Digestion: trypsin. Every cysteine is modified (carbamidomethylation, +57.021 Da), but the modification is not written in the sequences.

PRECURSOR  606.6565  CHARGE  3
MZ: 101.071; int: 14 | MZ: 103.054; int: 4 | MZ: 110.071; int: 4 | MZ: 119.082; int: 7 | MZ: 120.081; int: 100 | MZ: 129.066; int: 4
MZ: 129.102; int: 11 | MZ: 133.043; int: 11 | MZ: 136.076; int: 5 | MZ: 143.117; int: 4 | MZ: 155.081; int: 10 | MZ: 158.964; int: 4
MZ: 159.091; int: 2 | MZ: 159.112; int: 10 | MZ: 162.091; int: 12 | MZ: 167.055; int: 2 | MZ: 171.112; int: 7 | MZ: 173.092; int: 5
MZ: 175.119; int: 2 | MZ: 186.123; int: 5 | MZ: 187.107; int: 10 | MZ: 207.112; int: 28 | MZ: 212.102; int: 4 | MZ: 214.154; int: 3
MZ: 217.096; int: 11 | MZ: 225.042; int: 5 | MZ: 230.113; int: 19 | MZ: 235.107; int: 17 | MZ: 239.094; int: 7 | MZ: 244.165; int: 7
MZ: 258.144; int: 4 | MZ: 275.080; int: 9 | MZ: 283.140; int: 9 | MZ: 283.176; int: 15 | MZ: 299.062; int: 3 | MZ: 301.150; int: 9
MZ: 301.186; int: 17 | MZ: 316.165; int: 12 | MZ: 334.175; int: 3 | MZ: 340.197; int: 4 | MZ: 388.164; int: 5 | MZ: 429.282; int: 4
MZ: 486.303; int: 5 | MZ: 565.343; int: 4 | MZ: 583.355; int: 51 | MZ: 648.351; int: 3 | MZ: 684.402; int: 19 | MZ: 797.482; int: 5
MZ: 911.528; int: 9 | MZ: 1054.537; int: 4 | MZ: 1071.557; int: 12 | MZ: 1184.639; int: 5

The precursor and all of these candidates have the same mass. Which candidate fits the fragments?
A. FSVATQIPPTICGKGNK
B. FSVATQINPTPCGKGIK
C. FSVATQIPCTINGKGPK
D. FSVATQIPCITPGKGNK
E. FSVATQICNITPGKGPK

Candidate E.

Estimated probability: 0.99
Ion assignments:
Imm-Q	101.071
Imm-F	120.081
y1-H2O	129.102
Imm-C(cam)	133.043
internal VA-CO	143.117
internal PG	155.081
internal SV-CO	159.112
internal VA	171.112
internal AT	173.092
internal GK	186.123
internal SV	187.107
a2	207.112
internal TQ-H2O	212.102
b2-H2O	217.096
internal TQ	230.113
b2	235.107
y2	244.165
internal SVA	258.144
internal CN	275.080
internal ATQ-H2O	283.140
y3-H2O	283.176
internal ATQ	301.150
y3	301.186
b3-H2O	316.165
b3	334.175
internal PGKG	340.197
internal ICN	388.164
y4	429.282
y5	486.303
y6	583.355
y7	684.402
y8	797.482
y9	911.528
y10-NH3	1054.537
y10	1071.557
y11	1184.639